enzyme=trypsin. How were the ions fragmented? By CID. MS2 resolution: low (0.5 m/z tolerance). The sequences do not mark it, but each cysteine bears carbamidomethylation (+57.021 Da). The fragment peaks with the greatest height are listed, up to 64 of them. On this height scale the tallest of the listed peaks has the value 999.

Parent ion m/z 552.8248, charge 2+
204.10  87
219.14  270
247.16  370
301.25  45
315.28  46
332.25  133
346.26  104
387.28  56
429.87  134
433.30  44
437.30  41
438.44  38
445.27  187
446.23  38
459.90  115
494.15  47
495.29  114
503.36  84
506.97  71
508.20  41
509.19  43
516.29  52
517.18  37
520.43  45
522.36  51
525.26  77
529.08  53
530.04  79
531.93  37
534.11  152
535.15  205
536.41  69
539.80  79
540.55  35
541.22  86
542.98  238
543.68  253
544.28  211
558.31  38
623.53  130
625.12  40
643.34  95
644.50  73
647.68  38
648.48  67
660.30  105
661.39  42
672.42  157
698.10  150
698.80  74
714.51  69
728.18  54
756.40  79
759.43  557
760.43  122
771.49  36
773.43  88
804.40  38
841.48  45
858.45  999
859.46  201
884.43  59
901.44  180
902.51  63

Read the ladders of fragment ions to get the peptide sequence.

Precursor (2+) at m/z 552.8248: neutral mass 1103.635 Da.

The y series goes from the C-terminus, and its starting value is water plus a proton (19.018):
y2 204.10: +185.08 = perhaps A + N, or G + K/Q (order unknown)
y3 332.25: +128.15 = K/Q
y4 445.27: +113.02 = L/I
y5 558.31: +113.04 = L/I
y6 672.42: +114.11 = N
y7 759.43: +87.01 = S
y8 858.45: +99.02 = V
Remaining mass between the last y ion and MH+: 246.19 = perhaps D + M, or F + V, or M(+15.99) + V (order unknown)

Here is the b series, read from the N-terminus and starting from a proton (1.007):
b2 247.16: +246.15 = perhaps D + M, or F + V, or M(+15.99) + V (order unknown)
b3 346.26: +99.10 = V
b4 433.30: +87.04 = S
b6 660.30: +227.00 = perhaps A + R, or K/Q + V, or L/I + N (order unknown)
b7 773.43: +113.13 = L/I
b8 901.44: +128.01 = K/Q
Going from the last b ion to the whole peptide (MH+ minus water): 185.19 = perhaps A + N, or G + K/Q (order unknown)

What the steps support is <246.15>VSNLL(K/Q)<185.08>; they leave the rest open. Any L could be I.

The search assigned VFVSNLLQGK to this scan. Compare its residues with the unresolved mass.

VF accounts for the 246.15 gap (calc. 246.137).
GK accounts for the 185.08 gap (calc. 185.116).
Whole peptide: calculated 1103.634 Da, measured 1103.635.

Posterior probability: 0.99
Assigned peaks: 858.45 y8+; 759.43 y7+; 247.16 b2+; 219.14 a2+; 543.68 parent-H2O++; 859.46 y8+ isotope; 445.27 y4+; 901.44 b8+; 672.42 y6+; 429.87 y8++; 332.25 y3+; 760.43 y7+ isotope; 660.30 b6+; 346.26 b3+; 643.34 b6-NH3+; 773.43 b7+; 204.10 y2+; 503.36 y9++; 756.40 b7-NH3+; 902.51 b8+ isotope; 884.43 b8-NH3+; 841.48 y8-NH3+; 433.30 b4+; 661.39 b6+ isotope; 558.31 y5+; 446.23 y4+ isotope